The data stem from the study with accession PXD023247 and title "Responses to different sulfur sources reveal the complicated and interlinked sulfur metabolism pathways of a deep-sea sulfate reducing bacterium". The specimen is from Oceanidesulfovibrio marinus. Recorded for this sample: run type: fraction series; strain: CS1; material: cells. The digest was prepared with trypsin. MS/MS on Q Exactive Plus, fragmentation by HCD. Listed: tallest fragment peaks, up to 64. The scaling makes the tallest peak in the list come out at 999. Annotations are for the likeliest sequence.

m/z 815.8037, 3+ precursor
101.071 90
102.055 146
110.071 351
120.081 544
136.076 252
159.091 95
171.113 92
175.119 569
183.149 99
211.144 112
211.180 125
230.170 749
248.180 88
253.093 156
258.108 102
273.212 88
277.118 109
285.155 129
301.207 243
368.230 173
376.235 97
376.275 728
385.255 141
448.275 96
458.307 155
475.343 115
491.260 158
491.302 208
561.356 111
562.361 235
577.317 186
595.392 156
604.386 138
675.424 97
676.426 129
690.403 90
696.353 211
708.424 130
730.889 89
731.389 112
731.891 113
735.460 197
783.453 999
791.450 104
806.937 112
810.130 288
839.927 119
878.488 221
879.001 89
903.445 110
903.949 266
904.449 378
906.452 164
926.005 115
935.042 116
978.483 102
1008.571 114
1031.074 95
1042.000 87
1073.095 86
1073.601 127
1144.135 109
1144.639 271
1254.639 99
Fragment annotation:
175.12 → y(1)
385.26 → y(3)
595.39 → y(5)
562.36 → y(8)²⁺
935.04 → y(15)²⁺
1073.10 → y(17)²⁺
301.21 → b(1)
448.28 → b(2)
577.32 → b(3)
690.40 → b(4)
791.45 → b(5)
878.49 → b(6)
926.01 → b(13)²⁺
1031.07 → b(15)²⁺
368.23 → y(3)-NH3
273.21 → a(1)
810.13 → precursor-NH3³⁺
102.06 → Imm-E
120.08 → Imm-F
230.17 → whole tag
1073.60 → y(17)²⁺ iso1
Matches:
#1 (tmt)-AFELTSPAFENGK(tmt)PIPIR | 0.99
Molecular formula: C108[13C]8H183N25[15N]2O30 | Theoretical neutral mass: 2444.3833 Da | Mass error: +2.4 ppm | Matched intensity: 38% | Cleavages seen: 10 of 17